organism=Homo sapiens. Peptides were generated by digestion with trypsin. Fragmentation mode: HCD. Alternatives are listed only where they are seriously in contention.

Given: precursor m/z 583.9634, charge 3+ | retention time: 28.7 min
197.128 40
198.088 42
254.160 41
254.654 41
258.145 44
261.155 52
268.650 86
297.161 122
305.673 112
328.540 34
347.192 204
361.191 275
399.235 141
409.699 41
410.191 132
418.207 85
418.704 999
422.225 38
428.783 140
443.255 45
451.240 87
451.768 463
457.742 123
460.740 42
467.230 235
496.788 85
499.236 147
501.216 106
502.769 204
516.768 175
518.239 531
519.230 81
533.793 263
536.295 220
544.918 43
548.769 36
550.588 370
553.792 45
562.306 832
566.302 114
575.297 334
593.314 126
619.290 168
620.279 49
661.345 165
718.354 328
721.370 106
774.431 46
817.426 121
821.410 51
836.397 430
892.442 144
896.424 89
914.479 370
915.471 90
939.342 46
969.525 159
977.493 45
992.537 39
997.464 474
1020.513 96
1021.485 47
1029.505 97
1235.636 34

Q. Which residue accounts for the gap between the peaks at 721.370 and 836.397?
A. That is a gap of 115.027, so it matches asparagine (N) with deamidation (residue mass 115.027).

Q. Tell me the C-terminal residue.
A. It is lysine (K).

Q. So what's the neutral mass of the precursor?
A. Using (m/z − 1.00728) × 3, the mass is 1748.868 Da.

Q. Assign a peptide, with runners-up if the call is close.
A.
1. RELHGQN(+0.98)PVVTPC(+57.02)NK, probability 99%

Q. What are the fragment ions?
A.
261.155 → y2
518.239 → y4
619.290 → y5
718.354 → y6
817.426 → y7
914.479 → y8
457.742 → y8++
1029.505 → y9
399.235 → b3
536.295 → b4
268.650 → b4++
593.314 → b5
297.161 → b5++
721.370 → b6
361.191 → b6++
836.397 → b7
418.704 → b7++
467.230 → b8++
516.768 → b9++
566.302 → b10++
501.216 → y4-NH3
409.699 → b7-H2O++
410.191 → b7-NH3++
197.128 → internal PV